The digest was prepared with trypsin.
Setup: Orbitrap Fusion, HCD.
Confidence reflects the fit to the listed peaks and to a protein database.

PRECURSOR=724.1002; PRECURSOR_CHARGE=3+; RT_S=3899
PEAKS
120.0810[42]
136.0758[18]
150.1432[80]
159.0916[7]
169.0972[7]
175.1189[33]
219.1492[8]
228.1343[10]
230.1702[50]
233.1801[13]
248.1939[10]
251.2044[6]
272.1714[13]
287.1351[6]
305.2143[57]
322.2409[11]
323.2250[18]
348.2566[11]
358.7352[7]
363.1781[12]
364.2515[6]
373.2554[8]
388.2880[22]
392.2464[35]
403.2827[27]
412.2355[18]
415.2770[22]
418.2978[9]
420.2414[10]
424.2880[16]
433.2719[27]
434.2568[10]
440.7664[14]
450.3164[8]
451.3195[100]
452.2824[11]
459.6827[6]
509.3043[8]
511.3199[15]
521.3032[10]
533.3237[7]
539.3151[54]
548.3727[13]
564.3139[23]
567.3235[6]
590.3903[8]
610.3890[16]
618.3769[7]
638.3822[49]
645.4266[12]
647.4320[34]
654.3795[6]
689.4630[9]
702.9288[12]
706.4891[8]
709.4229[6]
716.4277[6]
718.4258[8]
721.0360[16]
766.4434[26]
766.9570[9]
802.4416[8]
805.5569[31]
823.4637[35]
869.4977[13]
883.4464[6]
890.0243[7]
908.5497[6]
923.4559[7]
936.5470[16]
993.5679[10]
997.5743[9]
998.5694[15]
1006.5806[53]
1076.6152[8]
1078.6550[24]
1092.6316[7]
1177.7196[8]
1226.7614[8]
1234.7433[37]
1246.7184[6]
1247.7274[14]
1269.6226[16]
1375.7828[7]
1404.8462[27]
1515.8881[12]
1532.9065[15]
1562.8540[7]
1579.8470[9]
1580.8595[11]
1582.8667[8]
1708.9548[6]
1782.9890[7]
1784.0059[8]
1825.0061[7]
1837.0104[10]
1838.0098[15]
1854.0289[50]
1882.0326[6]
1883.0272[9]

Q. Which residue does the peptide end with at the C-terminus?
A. Lysine [K].

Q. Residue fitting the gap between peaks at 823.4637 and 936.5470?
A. Here the gap is 113.0833, a match for leucine or isoleucine (L/I) with its residue mass of 113.0841.

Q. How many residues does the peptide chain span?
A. Peptide length = 15 residues.

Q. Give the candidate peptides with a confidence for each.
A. [TMTpro]-SFVQGLGVASDVVRK[TMTpro] (secure)

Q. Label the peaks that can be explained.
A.
120.08 → F immonium
228.13 → internal GLG
305.21 → intact tag
364.25 → a(1)
392.25 → b(1)
403.28 → y(4)^2+
451.32 → y(1)
452.28 → y(5)-17^2+
511.32 → a(2)
521.30 → b(2)-18
539.32 → b(2)
590.39 → y(2)-17
610.39 → a(3)
638.38 → b(3)
689.46 → y(3)-17
702.93 → y(11)^2+
706.49 → y(3)
718.43 → prec-17^3+
766.44 → b(4)
766.96 → y(12)^2+
805.56 → y(4)
823.46 → b(5)
890.02 → y(14)^2+
908.55 → a(6)
936.55 → b(6)
993.57 → b(7)
1078.66 → y(7)
1092.63 → b(8)
1177.72 → y(8)
1234.74 → y(9)
1404.85 → y(11)
1515.89 → y(12)-17
1532.91 → y(12)

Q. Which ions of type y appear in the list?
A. y1, y3, y4, y7, y8, y9, y11, y12 and y14.

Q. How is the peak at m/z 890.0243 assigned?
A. m/z 890.0243, ion y(14)^2+, the last 14 residues (FVQGLGVASDVVRK), charge 2+.

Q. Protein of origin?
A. Glypican-1 (Gpc1, P35053), residues 222 to 236.